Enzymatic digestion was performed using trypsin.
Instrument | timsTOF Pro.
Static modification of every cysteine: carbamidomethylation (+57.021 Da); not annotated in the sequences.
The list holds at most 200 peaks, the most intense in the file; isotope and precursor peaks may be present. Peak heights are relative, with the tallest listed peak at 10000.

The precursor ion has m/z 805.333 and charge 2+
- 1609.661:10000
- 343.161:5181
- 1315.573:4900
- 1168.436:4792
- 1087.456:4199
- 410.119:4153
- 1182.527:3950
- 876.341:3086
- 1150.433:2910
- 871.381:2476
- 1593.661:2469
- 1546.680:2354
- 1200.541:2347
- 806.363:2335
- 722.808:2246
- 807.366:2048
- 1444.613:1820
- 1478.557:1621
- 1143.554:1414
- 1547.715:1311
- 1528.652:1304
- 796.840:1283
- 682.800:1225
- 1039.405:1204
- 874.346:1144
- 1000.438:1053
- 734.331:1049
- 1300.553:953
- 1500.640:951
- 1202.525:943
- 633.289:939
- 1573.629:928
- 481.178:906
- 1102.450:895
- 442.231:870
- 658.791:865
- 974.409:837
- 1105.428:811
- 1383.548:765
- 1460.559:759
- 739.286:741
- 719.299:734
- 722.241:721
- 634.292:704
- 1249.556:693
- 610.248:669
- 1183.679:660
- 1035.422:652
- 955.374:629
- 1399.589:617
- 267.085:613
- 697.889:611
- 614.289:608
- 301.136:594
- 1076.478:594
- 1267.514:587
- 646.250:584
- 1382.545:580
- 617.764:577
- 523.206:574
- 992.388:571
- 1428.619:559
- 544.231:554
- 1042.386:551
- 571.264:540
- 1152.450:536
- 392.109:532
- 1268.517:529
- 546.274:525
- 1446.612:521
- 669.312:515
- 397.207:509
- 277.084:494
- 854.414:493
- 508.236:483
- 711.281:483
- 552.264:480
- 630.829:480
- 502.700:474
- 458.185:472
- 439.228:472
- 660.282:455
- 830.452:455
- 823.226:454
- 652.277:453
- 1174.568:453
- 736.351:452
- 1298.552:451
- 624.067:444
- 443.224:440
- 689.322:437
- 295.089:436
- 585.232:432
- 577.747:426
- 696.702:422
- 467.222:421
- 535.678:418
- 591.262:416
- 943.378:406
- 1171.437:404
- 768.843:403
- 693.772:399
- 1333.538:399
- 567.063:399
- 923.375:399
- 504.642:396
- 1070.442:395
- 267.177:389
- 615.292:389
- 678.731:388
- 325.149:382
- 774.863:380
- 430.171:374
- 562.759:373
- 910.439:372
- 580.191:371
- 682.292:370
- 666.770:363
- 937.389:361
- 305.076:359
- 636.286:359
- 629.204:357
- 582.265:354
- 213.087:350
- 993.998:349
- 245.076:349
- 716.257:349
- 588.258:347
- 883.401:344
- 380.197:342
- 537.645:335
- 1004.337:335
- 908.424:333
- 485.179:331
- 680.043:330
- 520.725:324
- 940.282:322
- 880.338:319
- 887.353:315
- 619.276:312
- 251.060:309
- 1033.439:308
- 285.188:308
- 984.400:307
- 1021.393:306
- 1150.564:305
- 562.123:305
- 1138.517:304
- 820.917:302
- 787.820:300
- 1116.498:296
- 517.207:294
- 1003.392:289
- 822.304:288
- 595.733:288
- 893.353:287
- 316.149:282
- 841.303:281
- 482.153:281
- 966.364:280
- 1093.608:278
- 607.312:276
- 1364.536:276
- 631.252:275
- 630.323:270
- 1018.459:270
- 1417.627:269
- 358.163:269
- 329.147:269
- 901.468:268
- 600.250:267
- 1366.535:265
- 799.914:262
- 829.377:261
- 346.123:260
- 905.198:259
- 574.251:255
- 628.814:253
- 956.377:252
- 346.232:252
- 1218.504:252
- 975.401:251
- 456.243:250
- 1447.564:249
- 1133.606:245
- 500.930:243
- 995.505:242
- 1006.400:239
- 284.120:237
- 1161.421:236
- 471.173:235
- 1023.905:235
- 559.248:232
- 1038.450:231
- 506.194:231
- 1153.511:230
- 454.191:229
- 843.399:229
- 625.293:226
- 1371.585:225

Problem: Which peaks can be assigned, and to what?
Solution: y2 +EM[Oxidation] 295.089; y3 +D 410.119; y4 +I 523.206; y5 +S 610.248; y6 +E 739.286; y7 +H 876.341; y8 +Y 1039.405; y9 +E 1168.436; y10 +V 1267.514; y11 +D 1382.545; b3 +LND 343.161; b4 +V 442.231; b5 +E 571.264; b6 +Y 734.331; b7 +H 871.381; b8 +E 1000.438; b9 +S 1087.456; b9++ 544.231; b10 +I 1200.541; b11 +D 1315.573; b12 +E 1444.613; b12++ 722.808; y2-H2O 277.084; y3-CH4SO 346.123; y3-H2O 392.109; y8-CH4SO 975.401; y8-H2O 1021.393; y9-H2O 1150.433; y11-H2O 1364.536; y12-H2O 1478.557; b3-H2O 325.149; b9-NH3 1070.442; b10-H2O 1182.527; b11-NH3 1298.552; a7 843.399; parent-NH3++ 796.840; parent 1609.661; DE internal 245.076; SID internal 316.149; EYH internal 430.171; NDVE internal 458.185; HESI internal 467.222; y10 iso1 1268.517; y11 iso1 1383.548

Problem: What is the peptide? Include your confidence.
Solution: LNDVEYHESIDEM[Oxidation]
Est. probability: 99%